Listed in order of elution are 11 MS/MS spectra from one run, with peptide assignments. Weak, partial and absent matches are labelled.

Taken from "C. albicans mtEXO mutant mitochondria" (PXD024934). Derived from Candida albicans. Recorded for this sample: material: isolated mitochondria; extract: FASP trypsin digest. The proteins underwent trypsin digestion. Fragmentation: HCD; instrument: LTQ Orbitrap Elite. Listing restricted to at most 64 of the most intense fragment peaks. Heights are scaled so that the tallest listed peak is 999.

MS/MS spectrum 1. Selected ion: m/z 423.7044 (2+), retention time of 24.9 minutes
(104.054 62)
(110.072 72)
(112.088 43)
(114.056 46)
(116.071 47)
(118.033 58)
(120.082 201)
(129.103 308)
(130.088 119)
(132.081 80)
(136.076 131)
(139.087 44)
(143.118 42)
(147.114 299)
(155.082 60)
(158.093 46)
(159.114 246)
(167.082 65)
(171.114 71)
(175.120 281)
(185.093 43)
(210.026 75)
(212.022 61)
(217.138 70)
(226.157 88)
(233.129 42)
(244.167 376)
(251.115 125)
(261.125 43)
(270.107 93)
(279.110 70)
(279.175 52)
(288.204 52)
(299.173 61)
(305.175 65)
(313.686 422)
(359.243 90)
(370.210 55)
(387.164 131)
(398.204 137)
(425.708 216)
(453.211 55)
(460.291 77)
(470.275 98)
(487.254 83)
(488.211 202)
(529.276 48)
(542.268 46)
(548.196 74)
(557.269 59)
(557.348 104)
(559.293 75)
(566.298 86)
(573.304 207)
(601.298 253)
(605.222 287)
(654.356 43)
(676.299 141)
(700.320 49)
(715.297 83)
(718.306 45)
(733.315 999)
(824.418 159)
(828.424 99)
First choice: IGYDAASK plus a sodium ion in place of a proton (+21.982 Da), site not determined
ID confidence: 40%
Assigned peaks:
y7: 733.315
y1-H2O: 129.103
y1: 147.114
y6: 676.299
imm(Y): 136.076
y1-NH3: 130.088
y7-H2O: 715.297
b2: 171.114
a2: 143.118

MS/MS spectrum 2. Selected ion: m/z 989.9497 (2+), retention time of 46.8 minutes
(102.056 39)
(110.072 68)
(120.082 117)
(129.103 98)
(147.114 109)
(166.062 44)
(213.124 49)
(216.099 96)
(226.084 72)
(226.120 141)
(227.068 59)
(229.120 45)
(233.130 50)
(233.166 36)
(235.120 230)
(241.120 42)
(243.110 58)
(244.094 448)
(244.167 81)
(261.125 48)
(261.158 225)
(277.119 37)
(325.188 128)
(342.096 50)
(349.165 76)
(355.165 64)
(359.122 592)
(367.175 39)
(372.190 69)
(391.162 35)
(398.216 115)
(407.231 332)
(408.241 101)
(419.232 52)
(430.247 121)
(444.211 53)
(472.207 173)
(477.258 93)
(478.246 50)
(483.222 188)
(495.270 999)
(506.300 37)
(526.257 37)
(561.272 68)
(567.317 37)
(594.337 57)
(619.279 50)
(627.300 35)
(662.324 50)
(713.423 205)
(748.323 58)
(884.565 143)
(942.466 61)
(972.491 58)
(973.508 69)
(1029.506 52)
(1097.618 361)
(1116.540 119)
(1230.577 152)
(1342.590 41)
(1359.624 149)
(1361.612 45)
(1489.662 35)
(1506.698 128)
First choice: NEDLFENSSSSSSVPHNK at M+1
ID confidence: 99%
Assigned peaks:
y4: 495.270
b3: 359.122
b2: 244.094
internal PH: 235.120
y2: 261.158
b4: 472.207
y12: 1230.577
y13: 1359.624
y14: 1506.698
y11: 1116.540
imm(F): 120.082
y3: 398.216
y1: 147.114
y1-H2O: 129.103
a2: 216.099
y4-H2O: 477.258
internal PHN: 349.165
b2-H2O: 226.084
imm(H): 110.072
y9: 942.466
b2-NH3: 227.068
b6: 748.323
y5: 594.337
a4: 444.211
y10: 1029.506
b3-NH3: 342.096
y4-NH3: 478.246
b5: 619.279
internal DL: 229.120
y13-NH3: 1342.590
imm(E): 102.056
internal FE: 277.119
y14-NH3: 1489.662
internal FEN: 391.162

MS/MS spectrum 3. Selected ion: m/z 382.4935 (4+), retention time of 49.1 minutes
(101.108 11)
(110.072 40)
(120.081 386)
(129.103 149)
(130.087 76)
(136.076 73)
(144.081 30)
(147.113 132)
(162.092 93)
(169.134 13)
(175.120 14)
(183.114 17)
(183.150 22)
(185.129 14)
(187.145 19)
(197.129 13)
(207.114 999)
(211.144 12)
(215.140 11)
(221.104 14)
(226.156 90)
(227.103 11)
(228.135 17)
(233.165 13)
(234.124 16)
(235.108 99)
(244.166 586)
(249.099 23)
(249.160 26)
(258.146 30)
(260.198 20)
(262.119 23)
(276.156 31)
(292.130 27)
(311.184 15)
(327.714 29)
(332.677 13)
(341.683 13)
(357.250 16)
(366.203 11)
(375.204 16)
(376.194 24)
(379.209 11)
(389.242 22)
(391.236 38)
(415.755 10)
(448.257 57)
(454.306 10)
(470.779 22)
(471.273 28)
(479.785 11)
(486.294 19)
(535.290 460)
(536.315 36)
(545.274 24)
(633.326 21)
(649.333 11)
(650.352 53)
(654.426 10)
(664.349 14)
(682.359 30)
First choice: LQHLVNRPLPPIK at M+2
ID confidence: 90%
Assigned peaks:
y1-H2O: 129.103
y1: 147.113
y1-NH3: 130.087
imm(H): 110.072
b8-NH3²⁺: 471.273
b8-H2O²⁺: 470.779
y2: 260.198
y3: 357.250
b3: 379.209
imm(K): 101.108
b8²⁺: 479.785
y4: 454.306

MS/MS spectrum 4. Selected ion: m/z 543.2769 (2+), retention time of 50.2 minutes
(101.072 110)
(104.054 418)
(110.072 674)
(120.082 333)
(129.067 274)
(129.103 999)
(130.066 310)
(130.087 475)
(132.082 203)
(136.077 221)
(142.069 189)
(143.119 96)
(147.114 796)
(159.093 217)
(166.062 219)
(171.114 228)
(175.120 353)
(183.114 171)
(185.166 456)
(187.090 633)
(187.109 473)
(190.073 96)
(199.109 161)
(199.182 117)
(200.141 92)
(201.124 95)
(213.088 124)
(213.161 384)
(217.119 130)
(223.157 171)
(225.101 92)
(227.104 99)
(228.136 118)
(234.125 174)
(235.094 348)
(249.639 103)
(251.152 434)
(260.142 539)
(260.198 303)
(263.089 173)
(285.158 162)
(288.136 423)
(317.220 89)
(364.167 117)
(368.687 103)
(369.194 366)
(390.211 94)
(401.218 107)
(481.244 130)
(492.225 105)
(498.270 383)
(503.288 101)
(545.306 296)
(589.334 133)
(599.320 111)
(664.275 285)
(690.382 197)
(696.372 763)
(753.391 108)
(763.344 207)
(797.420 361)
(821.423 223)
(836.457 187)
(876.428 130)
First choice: TWTPTPPER at M+1
ID confidence: 99%
Assigned peaks:
y6: 696.372
a2: 260.142
b2: 288.136
y4: 498.270
y7: 797.420
y1: 175.120
imm(W): 159.093
y4-NH3: 481.244
y5: 599.320
y3: 401.218
y4²⁺: 249.639
y7-H2O²⁺: 390.211

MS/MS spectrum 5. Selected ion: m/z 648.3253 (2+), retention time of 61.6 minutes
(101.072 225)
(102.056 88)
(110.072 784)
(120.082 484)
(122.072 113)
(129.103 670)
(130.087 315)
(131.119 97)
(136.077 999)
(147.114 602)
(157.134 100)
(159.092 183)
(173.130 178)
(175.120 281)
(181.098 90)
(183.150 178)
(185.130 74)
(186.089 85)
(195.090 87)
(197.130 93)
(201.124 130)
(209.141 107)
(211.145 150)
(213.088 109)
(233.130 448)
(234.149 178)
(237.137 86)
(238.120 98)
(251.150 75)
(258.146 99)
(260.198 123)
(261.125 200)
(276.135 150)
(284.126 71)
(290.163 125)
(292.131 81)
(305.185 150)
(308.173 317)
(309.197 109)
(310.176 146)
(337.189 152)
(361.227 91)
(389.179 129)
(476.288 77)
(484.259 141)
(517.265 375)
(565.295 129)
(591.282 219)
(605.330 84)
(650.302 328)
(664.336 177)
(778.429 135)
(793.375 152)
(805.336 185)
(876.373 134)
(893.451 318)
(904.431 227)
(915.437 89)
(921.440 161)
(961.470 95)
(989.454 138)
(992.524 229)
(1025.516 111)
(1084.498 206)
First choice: IPYQEFPDASK at M+1
ID confidence: 99%
Assigned peaks:
imm(Y): 136.077
y1-H2O: 129.103
y1: 147.114
imm(F): 120.082
y5: 517.265
y1-NH3: 130.087
imm(Q): 101.072
y10²⁺: 591.282
y9: 1084.498
a2: 183.150
y2: 234.149
y6: 664.336
y8: 921.440
y7: 793.375
b2: 211.145
y3: 305.185
b4-H2O: 484.259
imm(E): 102.056
internal PDA: 284.126

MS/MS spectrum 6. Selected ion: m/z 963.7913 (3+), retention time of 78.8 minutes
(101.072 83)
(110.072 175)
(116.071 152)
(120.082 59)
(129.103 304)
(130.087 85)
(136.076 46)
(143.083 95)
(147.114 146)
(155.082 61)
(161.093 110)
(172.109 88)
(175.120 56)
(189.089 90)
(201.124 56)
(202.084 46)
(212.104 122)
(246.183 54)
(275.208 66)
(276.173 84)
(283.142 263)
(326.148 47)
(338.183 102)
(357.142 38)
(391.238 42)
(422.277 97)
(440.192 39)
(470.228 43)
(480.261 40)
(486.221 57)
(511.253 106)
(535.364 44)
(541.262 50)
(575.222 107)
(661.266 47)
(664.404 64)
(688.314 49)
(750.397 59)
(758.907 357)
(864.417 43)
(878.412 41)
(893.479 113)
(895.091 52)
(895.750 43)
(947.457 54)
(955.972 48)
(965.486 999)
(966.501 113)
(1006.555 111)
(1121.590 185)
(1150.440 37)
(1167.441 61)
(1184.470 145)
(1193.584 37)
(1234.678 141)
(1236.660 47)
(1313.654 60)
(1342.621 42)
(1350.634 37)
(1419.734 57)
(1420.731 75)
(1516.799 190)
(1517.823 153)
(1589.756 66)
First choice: STPNNNNNSNNSNPGQLDINDEIFKK at M+1
ID confidence: 85%
Assigned peaks:
y13²⁺: 758.907
y1-H2O: 129.103
internal PGQ: 283.142
y13: 1516.799
y9: 1121.590
y1: 147.114
y10: 1234.678
y7: 893.479
y8: 1006.555
a2: 161.093
internal PGQLD: 511.253
y3: 422.277
b2: 189.089
y1-NH3: 130.087
imm(Q): 101.072
y12 M+1: 1420.731
y2: 275.208
y5: 664.404
y13-NH3²⁺: 750.397
imm(F): 120.082
y12: 1419.734
internal PNN: 326.148
y4: 535.364
internal PNNN: 440.192
y24²⁺: 1350.634

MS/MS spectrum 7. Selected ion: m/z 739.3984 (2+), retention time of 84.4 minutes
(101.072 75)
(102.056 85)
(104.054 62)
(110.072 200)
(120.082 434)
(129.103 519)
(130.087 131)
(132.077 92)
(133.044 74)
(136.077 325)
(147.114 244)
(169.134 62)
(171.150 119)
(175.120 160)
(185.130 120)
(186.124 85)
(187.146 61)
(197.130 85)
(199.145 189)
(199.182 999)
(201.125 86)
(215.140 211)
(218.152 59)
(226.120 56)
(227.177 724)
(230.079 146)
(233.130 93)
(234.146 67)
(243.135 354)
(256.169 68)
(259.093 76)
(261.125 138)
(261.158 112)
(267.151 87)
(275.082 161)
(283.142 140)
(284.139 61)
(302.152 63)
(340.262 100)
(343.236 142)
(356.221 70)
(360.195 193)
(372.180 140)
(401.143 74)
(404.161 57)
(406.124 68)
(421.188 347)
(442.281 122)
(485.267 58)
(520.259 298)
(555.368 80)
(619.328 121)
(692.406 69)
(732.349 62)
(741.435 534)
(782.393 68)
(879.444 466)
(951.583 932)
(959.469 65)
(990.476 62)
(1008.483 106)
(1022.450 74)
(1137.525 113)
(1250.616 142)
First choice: IILEEPYVVC(cam)NK at M+1
ID confidence: 99%
Assigned peaks:
a2: 199.182
b2: 227.177
y1-H2O: 129.103
y7: 879.444
y3: 421.188
imm(Y): 136.077
y4: 520.259
y1: 147.114
internal PYV: 360.195
y10: 1250.616
internal LEE: 372.180
y1-NH3: 130.087
y5: 619.328
y9: 1137.525
y2: 261.158
y8: 1008.483
b3: 340.262
imm(E): 102.056
imm(C(cam)): 133.044
internal ILE: 356.221
y6: 782.393
y8-H2O: 990.476
internal ILEE: 485.267
y3-NH3: 404.161

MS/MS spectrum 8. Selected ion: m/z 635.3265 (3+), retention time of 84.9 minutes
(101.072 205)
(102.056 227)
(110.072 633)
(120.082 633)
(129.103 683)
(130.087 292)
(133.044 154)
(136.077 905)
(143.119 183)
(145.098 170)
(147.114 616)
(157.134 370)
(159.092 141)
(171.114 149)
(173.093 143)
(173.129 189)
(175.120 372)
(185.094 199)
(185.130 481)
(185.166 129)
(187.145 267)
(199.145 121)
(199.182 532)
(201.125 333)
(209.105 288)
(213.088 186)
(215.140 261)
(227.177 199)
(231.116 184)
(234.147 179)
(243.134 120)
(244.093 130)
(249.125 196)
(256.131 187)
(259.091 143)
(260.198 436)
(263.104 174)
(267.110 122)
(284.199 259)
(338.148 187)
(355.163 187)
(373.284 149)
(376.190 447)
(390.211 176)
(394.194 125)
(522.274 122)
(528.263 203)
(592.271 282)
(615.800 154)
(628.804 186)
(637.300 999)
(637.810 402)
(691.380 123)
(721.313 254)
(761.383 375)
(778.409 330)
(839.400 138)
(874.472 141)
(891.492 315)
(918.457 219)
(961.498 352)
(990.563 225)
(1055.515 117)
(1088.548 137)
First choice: IIEYISEHGVEDEITR at M+1
ID confidence: 55%
Runners-up: KVTTQNIDDEENSAVLK 5%
More than one sequence is compatible with the scan.
Assigned peaks, taking the likeliest candidate:
imm(Y): 136.077
imm(H): 110.072
a2: 199.182
y1: 175.120
imm(E): 102.056
y8: 918.457
y9²⁺: 528.263
b2: 227.177
y9: 1055.515

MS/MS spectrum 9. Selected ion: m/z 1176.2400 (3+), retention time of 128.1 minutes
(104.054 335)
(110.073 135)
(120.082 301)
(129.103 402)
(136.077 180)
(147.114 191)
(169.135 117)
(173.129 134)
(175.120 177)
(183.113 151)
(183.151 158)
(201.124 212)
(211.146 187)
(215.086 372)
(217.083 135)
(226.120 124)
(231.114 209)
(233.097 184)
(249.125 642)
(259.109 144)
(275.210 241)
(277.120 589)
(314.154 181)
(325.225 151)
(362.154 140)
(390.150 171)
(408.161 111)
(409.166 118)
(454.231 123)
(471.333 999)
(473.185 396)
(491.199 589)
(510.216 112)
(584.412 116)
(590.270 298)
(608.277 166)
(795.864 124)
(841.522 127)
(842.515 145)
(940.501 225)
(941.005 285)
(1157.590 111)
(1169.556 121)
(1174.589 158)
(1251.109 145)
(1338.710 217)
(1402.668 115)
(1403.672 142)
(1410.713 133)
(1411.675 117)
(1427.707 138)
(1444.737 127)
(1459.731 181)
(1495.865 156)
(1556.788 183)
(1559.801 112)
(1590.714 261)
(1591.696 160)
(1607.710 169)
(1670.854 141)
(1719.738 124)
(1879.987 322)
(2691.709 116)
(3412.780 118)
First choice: EFMTVIDTSSTDESTPLLEEN(deam)DLDEQIPVKK at M+2
ID confidence: 75%
Runners-up: EFMTVIDTSSTDESTPLLEENDLDEQ(deam)IPVKK at M+2 10%
Assigned peaks, taking the likeliest candidate:
y4: 471.333
a2: 249.125
b4-H2O: 491.199
b2: 277.120
y1-H2O: 129.103
internal MT-H2O: 215.086
imm(M): 104.054
imm(F): 120.082
b5-H2O: 590.270
y16²⁺: 941.005
y2: 275.210
internal TV: 201.124
y1: 147.114
internal PL: 211.146
internal MT: 233.097
b3-H2O: 390.150
b5: 608.277
internal PL-CO: 183.151
internal PVK: 325.225
internal TV-H2O: 183.113
y22²⁺: 1251.109
b2-H2O: 259.109
y14: 1670.854
internal DT: 217.083
internal TV-CO: 173.129
y12-H2O: 1410.713
y7: 841.522
prec-H2O³⁺: 1169.556
y5: 584.412
y25²⁺: 1402.668
b3: 408.161

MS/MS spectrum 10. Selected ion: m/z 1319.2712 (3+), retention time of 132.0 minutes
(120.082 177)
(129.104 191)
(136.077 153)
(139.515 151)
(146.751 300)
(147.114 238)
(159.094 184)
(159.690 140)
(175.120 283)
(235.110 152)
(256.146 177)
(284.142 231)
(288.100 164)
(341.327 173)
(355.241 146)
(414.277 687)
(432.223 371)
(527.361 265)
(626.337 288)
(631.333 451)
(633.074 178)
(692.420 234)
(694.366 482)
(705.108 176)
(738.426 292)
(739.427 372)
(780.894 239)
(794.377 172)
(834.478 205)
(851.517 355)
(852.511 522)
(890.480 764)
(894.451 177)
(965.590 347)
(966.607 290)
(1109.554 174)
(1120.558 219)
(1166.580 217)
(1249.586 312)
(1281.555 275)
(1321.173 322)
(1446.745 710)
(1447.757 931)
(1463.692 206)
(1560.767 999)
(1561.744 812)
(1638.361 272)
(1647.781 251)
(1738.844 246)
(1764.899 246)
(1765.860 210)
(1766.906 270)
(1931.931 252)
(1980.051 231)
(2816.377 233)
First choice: SFTPSDSSVESDEIVSENNPWSPTLEDDPVYVQER at M+1
ID confidence: 55%
Assigned peaks:
y13: 1560.767
y7: 890.480
y3: 432.223
y10: 1249.586
y1: 175.120
y13²⁺: 780.894
imm(W): 159.094
imm(F): 120.082
imm(Y): 136.077
b2: 235.110

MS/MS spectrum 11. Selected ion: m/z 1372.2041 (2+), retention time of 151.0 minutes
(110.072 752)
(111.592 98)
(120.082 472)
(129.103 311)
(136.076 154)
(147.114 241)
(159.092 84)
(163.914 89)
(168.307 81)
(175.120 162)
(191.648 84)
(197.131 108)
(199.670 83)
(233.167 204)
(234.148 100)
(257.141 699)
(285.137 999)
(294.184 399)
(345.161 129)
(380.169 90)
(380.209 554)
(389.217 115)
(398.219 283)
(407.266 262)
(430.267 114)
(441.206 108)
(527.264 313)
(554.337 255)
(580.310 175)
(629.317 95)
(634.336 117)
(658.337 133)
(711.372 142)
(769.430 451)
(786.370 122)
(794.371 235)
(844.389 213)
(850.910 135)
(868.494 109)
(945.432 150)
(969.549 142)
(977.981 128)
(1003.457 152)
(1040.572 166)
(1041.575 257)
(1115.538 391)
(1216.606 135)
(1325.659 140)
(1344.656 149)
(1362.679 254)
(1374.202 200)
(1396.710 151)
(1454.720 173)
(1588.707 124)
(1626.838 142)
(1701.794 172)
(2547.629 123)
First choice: HFLETTDTGLTQN(deam)EIATVSGAFLFK at M+2
ID confidence: 60%
Runners-up: HFLETTDTGLTQNEIATVSGAFLFK at M+3 25%
The 1 Da shift has two readings: isotope or deamidation.
Assigned peaks, taking the likeliest candidate:
b2: 285.137
imm(H): 110.072
a2: 257.141
b3-H2O: 380.209
imm(F): 120.082
y7: 769.430
y2: 294.184
b10: 1115.538
b4: 527.264
y1-H2O: 129.103
b3: 398.219
y3: 407.266
y10 M+1: 1041.575
y4: 554.337
prec-NH3²⁺: 1362.679
y1: 147.114
b7: 844.389
b15: 1701.794
y10: 1040.572
b8: 945.432
b12: 1344.656
y15: 1626.838
y9: 969.549
b11: 1216.606
b18-H2O²⁺: 977.981
b14: 1588.707
internal GAFL: 389.217
y8: 868.494